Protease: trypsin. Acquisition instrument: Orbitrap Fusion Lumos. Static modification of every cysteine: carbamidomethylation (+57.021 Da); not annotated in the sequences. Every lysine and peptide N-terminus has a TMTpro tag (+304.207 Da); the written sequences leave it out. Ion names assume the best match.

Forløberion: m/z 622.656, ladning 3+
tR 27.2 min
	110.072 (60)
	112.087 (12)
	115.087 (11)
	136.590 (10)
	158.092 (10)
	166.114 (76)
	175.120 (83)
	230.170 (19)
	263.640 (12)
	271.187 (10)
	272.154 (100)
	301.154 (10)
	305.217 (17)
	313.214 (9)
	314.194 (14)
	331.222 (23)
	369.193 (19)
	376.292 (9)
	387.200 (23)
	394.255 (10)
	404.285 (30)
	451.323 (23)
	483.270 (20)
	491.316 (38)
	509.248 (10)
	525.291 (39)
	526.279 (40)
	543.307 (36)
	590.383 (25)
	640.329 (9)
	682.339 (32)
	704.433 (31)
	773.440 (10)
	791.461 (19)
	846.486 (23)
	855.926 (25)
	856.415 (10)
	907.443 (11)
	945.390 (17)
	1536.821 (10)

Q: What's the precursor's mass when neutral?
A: Neutral mass: 1864.946 Da; formula: (m/z − 1.00728) × 3.

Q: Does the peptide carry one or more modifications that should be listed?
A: No reportable modification.

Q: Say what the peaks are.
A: Imm-R-NH3 at 112.087 | y1-NH3+ at 158.092 | y2++ at 166.114 | y1+ at 175.120 | y4-NH3++ at 263.640 | y4++ at 272.154 | internal-SVN at 301.154 | whole tag at 305.217 | y2-H2O+ at 313.214 | y2-NH3+ at 314.194 | y2+ at 331.222 | internal-PDR at 369.193 | a1+ at 376.292 | b1+ at 404.285 | b2+ at 491.316 | y4-H2O+ at 525.291 | y4-NH3+ at 526.279 | y4+ at 543.307 | b3+ at 590.383 | b4+ at 704.433 | b5-H2O+ at 773.440 | b5+ at 791.461 | y8-NH3+ at 945.390

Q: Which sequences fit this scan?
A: VSVNSLCSGDPDRR
Confidence: very high, 99%
Lower-ranked matches: none found